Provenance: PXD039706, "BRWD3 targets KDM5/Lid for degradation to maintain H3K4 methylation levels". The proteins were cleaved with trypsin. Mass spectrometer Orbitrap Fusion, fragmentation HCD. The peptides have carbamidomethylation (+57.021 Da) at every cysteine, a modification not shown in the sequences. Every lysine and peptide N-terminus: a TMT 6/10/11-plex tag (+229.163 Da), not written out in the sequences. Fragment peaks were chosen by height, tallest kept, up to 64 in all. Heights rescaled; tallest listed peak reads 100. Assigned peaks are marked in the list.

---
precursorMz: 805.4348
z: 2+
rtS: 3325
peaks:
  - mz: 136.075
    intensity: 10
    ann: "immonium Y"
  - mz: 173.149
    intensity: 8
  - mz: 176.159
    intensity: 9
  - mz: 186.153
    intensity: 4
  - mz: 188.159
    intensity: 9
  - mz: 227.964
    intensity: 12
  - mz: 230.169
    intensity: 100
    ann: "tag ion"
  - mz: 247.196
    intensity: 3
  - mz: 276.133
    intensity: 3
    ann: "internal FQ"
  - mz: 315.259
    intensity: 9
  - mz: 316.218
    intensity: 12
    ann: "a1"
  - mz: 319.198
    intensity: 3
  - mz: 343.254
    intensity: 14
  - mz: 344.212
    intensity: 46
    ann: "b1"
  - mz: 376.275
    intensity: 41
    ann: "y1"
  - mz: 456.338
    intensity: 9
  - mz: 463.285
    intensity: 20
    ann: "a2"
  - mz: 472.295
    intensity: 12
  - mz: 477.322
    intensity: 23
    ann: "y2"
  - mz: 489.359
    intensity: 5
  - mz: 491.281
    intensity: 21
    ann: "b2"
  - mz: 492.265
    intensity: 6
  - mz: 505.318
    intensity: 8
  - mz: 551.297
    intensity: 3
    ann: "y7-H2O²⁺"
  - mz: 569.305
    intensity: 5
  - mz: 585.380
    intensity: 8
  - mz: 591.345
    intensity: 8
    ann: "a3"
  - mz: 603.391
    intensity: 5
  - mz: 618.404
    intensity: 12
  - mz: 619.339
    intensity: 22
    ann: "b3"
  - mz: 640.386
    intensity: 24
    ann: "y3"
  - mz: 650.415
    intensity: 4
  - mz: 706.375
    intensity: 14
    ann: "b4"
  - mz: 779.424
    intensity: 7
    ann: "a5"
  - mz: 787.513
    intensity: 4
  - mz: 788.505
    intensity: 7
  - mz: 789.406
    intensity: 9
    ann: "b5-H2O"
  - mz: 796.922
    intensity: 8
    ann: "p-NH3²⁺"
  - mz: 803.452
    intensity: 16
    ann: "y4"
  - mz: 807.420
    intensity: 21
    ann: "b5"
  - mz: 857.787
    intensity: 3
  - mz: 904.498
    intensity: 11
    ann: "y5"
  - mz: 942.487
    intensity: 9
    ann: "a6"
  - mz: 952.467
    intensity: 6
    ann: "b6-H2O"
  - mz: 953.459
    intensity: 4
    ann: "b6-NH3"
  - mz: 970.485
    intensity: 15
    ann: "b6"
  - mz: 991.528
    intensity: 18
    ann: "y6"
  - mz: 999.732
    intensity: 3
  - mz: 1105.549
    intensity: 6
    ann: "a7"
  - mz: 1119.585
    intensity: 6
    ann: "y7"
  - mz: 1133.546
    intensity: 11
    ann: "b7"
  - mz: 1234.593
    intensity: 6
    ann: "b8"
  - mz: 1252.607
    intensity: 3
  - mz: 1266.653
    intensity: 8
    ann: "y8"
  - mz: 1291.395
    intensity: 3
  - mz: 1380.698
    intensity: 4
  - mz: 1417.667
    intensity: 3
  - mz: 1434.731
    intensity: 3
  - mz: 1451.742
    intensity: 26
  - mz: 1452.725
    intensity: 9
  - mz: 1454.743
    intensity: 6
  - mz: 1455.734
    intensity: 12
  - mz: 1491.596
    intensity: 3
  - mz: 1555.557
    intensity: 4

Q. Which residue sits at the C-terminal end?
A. Lysine, written K.

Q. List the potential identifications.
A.
#1 NFQSTYYTK, probability 99%

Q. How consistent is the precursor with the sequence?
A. m/z (calc) = 805.4350; error = -0.2 ppm.

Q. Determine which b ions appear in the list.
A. b1, b2, b3, b4, b5, b6, b7 and b8.

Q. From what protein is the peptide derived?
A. Pericardine (prc, Q9U617), residues 1687 to 1695.